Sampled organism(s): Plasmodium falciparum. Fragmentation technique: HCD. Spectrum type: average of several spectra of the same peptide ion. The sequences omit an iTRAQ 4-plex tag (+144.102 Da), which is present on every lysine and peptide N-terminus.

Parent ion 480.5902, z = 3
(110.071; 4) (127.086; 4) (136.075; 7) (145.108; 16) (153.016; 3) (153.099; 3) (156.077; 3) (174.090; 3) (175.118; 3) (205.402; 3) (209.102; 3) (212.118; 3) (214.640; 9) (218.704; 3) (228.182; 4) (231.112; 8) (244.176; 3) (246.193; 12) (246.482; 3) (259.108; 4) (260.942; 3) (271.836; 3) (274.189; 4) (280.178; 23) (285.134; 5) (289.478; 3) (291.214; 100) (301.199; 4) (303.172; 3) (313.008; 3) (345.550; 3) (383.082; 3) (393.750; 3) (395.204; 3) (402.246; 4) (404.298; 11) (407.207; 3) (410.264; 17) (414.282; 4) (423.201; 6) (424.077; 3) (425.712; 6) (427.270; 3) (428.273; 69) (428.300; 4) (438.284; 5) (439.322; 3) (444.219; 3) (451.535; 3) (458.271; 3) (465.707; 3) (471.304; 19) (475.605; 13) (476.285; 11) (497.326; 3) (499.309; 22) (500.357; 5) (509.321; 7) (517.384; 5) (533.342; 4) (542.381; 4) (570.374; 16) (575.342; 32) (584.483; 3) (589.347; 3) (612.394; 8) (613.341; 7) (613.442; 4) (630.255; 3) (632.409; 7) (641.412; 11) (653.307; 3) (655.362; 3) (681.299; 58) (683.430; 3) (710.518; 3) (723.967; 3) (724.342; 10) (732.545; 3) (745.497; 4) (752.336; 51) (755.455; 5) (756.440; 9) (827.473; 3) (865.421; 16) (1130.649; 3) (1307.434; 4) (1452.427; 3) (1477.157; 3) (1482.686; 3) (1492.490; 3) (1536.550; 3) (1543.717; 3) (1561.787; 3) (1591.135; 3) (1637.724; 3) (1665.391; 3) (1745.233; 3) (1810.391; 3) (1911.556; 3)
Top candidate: Q[Gln->pyro-Glu]FDYALFHK
ID confidence: 0.99
Formula: C65[13C]6H98N14[15N]2O16 | Explained intensity: 49% | Bonds covered: 5 of 8
What each peak is: y1 at 291.214; y2 at 428.273; y2++ at 214.640; y3 at 575.342; b4 at 681.299; b5 at 752.336; b6 at 865.421; y1-NH3 at 274.189; y2-H2O at 410.264; a4 at 653.307; a5 at 724.342; internal-FH at 285.134; immonium H at 110.071; immonium Y at 136.075; cleaved tag at 145.108